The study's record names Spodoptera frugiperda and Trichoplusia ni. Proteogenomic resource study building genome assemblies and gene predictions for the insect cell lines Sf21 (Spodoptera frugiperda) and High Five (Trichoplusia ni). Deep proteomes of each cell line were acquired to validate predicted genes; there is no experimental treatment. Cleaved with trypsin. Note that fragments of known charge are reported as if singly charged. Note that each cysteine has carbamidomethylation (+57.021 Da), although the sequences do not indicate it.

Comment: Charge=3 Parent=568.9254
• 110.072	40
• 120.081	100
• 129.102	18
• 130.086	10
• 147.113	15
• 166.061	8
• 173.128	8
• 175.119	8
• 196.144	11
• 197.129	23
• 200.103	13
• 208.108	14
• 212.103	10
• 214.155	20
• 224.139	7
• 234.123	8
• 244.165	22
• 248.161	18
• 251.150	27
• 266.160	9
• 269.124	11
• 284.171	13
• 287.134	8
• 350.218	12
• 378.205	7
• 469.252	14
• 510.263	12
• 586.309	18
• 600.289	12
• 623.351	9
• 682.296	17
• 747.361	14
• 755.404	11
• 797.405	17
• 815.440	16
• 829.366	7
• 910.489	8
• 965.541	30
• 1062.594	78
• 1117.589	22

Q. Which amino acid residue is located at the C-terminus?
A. Lysine [K].

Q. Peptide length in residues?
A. Peptide length = 14 residues.

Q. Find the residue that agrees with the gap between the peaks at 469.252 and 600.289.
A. Spacing 131.037 -> methionine (M), residue mass 131.040.

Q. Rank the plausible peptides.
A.
* LHVCDGFEFMANHK - 99%

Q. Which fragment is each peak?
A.
imm. H	110.072
imm. F	120.081
y1-H2O	129.102
y1-NH3	130.086
y1	147.113
b2	251.150
y2-H2O	266.160
y2	284.171
b3	350.218
y4	469.252
y5	600.289
b6	682.296
y6	747.361
b7	829.366

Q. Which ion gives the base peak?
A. m/z 120.081 corresponds to imm. F, i.e. the immonium ion of phenylalanine.